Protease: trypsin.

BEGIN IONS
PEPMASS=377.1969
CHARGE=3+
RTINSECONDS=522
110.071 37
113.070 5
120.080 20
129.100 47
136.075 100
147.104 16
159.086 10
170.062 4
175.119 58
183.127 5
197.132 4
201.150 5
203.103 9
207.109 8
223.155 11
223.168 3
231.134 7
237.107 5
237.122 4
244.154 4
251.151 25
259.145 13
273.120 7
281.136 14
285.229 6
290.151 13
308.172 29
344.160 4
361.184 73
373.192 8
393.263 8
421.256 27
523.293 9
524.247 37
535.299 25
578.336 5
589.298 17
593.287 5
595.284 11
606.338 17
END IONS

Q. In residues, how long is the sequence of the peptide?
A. 10 residues.

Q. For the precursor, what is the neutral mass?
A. 1128.569 Da = 3 × (m/z − 1.00728).

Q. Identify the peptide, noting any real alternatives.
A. HLGLNAYADR - near certain, 99%

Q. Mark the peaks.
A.
| m/z | ion |
|---|---|
| 175.12 | y1 |
| 361.18 | y3 |
| 524.25 | y4 |
| 595.28 | y5 |
| 251.15 | b2 |
| 308.17 | b3 |
| 421.26 | b4 |
| 535.30 | b5 |
| 606.34 | b6 |
| 273.12 | y2-NH3 |
| 344.16 | y3-NH3 |
| 259.15 | b5-H2O²⁺ |
| 223.16 | a2 |
| 393.26 | a4 |
| 110.07 | immonium H |
| 136.08 | immonium Y |